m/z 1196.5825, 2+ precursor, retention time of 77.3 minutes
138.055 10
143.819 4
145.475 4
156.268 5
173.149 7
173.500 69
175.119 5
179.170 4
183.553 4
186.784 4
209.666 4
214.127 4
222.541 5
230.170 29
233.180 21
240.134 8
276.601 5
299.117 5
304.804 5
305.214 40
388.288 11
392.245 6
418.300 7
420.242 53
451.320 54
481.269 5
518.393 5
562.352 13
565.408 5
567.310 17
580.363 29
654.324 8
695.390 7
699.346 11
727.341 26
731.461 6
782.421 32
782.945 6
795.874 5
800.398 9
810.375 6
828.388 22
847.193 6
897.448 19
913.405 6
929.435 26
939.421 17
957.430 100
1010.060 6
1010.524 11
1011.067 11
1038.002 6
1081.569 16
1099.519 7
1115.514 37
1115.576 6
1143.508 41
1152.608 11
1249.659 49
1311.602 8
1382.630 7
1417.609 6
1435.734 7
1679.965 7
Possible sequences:
#1 (+304.21)-DFC(+57.02)TEWPAALDSDEK(+304.21)	0.99
Modifications: a TMTpro tag on the N-terminus, carbamidomethylation on C3 and a TMTpro tag on K15 | Molecular formula: C93[13C]14H160N20[15N]4O35S | Theoretical neutral mass: 2391.1550 Da | Precursor error: -1.9 ppm | Intensity explained: 68% | Bonds covered: 14 of 14 | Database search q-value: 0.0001 | Source protein: Mitochondrial ribosomal protein S35 (Mrps35, A0ABK0LF84) | Species: Rattus norvegicus | Measured neutral mass: 2391.150 Da
Marked peaks: 240.13 [PAA internal] | 305.21 [whole tag] | 392.25 [a1] | 420.24 [b1] | 451.32 [y1] | 562.35 [y2-H2O] | 567.31 [b2] | 580.36 [y2] | 695.39 [y3] | 699.35 [a3] | 727.34 [b3] | 782.42 [y4] | 800.40 [a4] | 810.38 [b4-H2O] | 828.39 [b4] | 897.45 [y5] | 929.44 [a5] | 939.42 [b5-H2O] | 957.43 [b5] | 1010.52 [y6] | 1081.57 [y7] | 1115.51 [a6] | 1143.51 [b6] | 1152.61 [y8] | 1249.66 [y9] | 1311.60 [b8] | 1382.63 [b9] | 1435.73 [y10]

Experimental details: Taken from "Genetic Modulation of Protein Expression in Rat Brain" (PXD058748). Derived from Rattus norvegicus. Recorded for this sample: material: whole brain. The digesting enzyme was trypsin. Data were collected with HCD fragmentation on Orbitrap Fusion.